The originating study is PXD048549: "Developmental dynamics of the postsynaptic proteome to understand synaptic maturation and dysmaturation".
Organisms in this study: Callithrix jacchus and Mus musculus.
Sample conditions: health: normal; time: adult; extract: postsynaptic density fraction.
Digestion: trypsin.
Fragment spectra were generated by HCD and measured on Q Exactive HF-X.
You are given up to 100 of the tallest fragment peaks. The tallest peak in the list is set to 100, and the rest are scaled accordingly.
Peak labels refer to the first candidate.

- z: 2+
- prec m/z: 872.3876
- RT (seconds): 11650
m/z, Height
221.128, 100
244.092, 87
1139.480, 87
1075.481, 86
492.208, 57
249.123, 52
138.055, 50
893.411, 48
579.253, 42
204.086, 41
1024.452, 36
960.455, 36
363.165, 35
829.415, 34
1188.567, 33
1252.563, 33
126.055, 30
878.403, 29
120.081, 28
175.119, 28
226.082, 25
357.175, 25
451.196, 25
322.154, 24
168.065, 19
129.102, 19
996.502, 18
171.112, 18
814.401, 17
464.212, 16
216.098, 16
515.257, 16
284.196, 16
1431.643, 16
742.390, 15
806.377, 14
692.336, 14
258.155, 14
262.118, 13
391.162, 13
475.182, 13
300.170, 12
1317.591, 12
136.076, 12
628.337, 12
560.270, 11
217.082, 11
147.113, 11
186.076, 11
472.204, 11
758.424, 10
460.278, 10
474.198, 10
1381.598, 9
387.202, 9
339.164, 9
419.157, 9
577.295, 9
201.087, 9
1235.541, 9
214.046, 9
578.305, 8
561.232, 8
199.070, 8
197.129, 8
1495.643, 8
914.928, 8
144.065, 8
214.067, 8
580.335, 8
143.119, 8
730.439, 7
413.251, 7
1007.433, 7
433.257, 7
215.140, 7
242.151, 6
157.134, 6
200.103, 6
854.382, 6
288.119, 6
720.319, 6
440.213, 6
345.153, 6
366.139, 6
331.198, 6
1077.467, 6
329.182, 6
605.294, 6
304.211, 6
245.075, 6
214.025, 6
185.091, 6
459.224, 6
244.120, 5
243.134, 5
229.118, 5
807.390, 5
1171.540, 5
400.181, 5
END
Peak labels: y1 +R 175.119, y2 +M(ox) 322.154, y3 +E 451.196, y4 +Q 579.253, y5 +I 692.336, y6 +N 806.377, y7 +S 893.411, y8 +M 1024.452, y9 +D 1139.480, y10 +I 1252.563, y11 +E 1381.598, y12 +N 1495.643, b2 +TF 249.123, b3 +N 363.165, b4 +E 492.208, b5 +I 605.294, b6 +D 720.319, y2-CH4SO 258.155, y4-CH4SO 515.257, y5-CH4SO 628.337, y7-CH4SO 829.415, y8-CH4SO 960.455, y8-NH3 1007.433, y9-CH4SO 1075.481, y9-H2O 2+ 561.232, y10-CH4SO 1188.567, y10-NH3 1235.541, y12-CH4SO 1431.643, b3-H2O 345.153, b4-H2O 474.198, b4-NH3 475.182, a2 221.128, a4 464.212, a5 577.295, NEI-H2O internal 339.164, NEI internal 357.175, FNE internal 391.162, NEID internal 472.204, Imm-F 120.081
Peptide: TFNEIDMSNIQEM(ox)R (99%)
Modified residues: oxidation on M13; Chemical formula: C71H114N20O27S2; Calculated mass: 1742.7604 Da; Mass error: +0.2 ppm; Cleavages seen: 12 of 13; Precursor neutral mass: 1742.761 Da; Termini: one end was not made by the enzyme